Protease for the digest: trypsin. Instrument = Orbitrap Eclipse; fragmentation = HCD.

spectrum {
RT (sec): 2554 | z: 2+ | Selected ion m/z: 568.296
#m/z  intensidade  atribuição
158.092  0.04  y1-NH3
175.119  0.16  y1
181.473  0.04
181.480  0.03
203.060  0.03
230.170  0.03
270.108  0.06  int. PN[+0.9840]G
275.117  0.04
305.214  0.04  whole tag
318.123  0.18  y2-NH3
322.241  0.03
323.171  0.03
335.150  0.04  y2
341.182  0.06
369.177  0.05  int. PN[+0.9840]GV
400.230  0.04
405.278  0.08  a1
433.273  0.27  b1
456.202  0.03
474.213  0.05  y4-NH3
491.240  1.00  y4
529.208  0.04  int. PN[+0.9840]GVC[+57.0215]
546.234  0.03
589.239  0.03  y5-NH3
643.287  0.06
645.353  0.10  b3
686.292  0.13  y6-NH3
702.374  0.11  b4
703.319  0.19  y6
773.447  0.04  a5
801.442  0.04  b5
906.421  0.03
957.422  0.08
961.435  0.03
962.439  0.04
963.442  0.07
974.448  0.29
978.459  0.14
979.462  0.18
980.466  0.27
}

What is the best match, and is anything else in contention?
[+304.2071]-QPN[+0.9840]GVC[+57.0215]R - 0.99

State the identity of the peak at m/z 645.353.
The annotation at m/z 645.353 is b3, which stands for the first 3 residues (QPN), charge 1+.